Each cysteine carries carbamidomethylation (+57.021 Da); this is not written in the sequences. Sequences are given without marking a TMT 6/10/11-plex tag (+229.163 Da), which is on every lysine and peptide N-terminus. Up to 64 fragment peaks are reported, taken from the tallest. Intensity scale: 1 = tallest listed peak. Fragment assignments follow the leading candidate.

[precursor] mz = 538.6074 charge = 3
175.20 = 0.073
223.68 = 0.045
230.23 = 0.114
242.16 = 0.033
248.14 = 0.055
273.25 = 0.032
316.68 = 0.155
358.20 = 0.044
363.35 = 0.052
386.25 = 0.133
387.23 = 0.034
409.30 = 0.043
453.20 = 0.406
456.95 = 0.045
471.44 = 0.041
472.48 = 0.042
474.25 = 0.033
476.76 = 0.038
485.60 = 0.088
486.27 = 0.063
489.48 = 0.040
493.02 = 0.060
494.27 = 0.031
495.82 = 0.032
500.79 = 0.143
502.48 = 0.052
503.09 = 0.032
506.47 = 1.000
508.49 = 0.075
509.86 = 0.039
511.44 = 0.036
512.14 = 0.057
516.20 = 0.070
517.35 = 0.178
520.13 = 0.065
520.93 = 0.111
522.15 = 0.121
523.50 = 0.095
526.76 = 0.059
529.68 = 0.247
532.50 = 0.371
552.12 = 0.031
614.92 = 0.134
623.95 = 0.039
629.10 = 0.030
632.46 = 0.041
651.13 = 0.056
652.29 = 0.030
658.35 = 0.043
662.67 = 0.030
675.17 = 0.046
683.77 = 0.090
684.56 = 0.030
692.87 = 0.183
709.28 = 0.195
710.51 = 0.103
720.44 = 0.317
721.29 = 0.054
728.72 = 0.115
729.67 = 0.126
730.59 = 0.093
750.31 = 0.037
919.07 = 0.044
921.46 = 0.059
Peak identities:
175.20 → y1 +R
316.68 → y5²⁺
453.20 → y8²⁺ +SGE
614.92 → y11²⁺ +PPE
386.25 → b2 +GV
709.28 → b5 +PPE
720.44 → b12²⁺
358.20 → a2
532.50 → parent-H2O³⁺
387.23 → b2 M+1
Call: GVPPESGEGERDR (near certain, 99%)
Modifications: only the fixed ones
Chemical formula: C63[13C]4H109N20[15N]O25
Theoretical neutral mass: 1612.8008 Da
Intensity explained: 29%
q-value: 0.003
Protein: Uncharacterized protein (PAPYR_1968, A0ABQ8UVK9)
Location: 636-648
Organism: Paratrimastix pyriformis
Observed mass: 1612.800 Da
Residues whose order the peaks leave open: G1-V2, P3-E5, S6-E8, G9-D12

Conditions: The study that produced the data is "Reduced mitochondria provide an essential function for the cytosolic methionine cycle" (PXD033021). The material is from Paratrimastix pyriformis. The sample: material: cells; tmt channels: differential centrifugation subcellular fractions (LOPIT). Enzyme used for proteolysis: trypsin. Recorded with CID fragmentation (instrument: Orbitrap Fusion). Low-resolution MS/MS; allow 0.5 m/z on fragment masses.